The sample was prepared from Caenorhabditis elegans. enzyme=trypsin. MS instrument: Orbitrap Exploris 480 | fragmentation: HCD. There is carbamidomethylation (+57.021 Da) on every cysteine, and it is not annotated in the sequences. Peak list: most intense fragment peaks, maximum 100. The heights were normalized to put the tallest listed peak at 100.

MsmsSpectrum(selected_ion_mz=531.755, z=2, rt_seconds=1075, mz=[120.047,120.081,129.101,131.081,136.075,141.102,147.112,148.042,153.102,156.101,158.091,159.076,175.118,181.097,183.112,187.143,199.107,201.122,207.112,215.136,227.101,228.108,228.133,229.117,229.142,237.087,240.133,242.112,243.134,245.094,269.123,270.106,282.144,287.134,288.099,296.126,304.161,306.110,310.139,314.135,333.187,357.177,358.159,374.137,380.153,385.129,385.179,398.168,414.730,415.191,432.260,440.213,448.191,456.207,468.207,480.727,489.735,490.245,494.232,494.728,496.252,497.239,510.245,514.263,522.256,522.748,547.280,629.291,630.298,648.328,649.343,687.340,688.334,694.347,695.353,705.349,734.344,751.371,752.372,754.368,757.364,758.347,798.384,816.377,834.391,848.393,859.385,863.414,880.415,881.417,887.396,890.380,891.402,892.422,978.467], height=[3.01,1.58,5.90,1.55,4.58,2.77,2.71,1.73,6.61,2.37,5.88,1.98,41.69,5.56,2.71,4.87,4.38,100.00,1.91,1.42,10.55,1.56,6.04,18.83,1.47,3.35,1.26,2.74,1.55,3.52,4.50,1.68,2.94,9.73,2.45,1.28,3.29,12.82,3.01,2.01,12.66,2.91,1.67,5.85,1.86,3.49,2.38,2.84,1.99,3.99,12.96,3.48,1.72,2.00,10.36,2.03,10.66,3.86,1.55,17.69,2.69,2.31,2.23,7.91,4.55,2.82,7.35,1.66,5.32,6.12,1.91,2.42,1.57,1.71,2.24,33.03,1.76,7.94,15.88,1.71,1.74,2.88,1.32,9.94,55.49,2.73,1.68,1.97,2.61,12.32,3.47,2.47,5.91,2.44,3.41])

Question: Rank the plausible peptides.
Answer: DIEGTDVGTR, 99%

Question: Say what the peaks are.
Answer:
201.122 → a_2
834.391 → y_8
175.118 → y_1
705.349 → y_7
229.117 → b_2
333.187 → y_3
816.377 → y_8-H2O
547.280 → y_5
648.328 → y_6
158.091 → y_1-NH3
522.748 → precursor-H2O 2+
687.340 → y_7-H2O
159.076 → int. GT
358.159 → b_3
243.134 → int. IE
131.081 → int. GT-CO
215.136 → int. IE-CO

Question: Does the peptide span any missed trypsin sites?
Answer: There are none.